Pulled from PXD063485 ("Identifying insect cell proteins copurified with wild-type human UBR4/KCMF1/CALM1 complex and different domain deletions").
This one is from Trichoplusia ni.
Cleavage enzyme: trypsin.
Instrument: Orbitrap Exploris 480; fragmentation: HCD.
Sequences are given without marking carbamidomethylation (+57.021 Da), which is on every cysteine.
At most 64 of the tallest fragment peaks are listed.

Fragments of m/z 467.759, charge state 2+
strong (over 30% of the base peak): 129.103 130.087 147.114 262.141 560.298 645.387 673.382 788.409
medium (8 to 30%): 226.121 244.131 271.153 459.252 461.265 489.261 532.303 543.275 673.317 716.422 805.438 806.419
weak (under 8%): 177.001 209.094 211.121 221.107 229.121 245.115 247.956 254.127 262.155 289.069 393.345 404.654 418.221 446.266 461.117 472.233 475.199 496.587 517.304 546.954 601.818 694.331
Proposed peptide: NRFAALDK
Confidence in the match: 0.99
PTMs: none
Share of listed intensity explained: 84%
Measured neutral mass: 933.503 Da
Residues whose order the peaks leave open: N1-R2
Fragment assignments: 129.103 [y1-18], 130.087 [y1-17], 147.114 [y1], 229.121 [int LD], 244.131 [y2-18], 245.115 [y2-17], 254.127 [b2-17], 262.141 [y2], 271.153 [b2], 418.221 [b3], 446.266 [y4], 459.252 [prec-17(2+)], 461.265 [a4], 472.233 [b4-17], 489.261 [b4], 517.304 [y5], 532.303 [a5], 543.275 [b5-17], 560.298 [b5], 645.387 [a6], 673.382 [b6], 788.409 [b7]